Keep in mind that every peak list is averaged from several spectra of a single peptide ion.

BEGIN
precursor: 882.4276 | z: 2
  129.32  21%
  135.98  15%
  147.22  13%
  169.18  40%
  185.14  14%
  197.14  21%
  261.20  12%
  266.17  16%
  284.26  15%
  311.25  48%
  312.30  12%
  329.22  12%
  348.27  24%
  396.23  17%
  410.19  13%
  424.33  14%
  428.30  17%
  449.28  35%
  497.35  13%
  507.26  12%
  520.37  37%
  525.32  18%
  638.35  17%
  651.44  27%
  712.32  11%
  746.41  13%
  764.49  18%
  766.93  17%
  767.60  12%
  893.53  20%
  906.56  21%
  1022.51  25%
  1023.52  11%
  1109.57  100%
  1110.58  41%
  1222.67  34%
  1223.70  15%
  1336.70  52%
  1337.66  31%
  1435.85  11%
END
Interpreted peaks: y1 (147.22) | y2 (261.20) | y3 (348.27) | y4 (449.28) | y5 (520.37) | y6 (651.44) | y7 (764.49) | y8 (893.53) | y9 (1022.51) | y10 (1109.57) | y11 (1222.67) | y12 (1336.70) | y13 (1435.85) | y14^2 (766.93) | b4 (329.22) | b5 (428.30) | y7-18 (746.41) | b4-18 (311.25) | b5-18 (410.19) | b6-17 (525.32) | b7-17 (638.35) | y9 13C (1023.52) | y10 13C (1110.58) | y11 13C (1223.70) | y12 13C (1337.66)
Suggested sequence: SGSPVNLSEELMATSNK
Match probability: 99%
Competing matches: none in contention
Modifications: none; Calculated monoisotopic mass: 1762.8407 Da; Intensity explained: 72%; Bonds covered: 14 of 16

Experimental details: The biological source of the sample is Zea mays. Fragmentation method: HCD. Fragment tolerance: 0.5 m/z.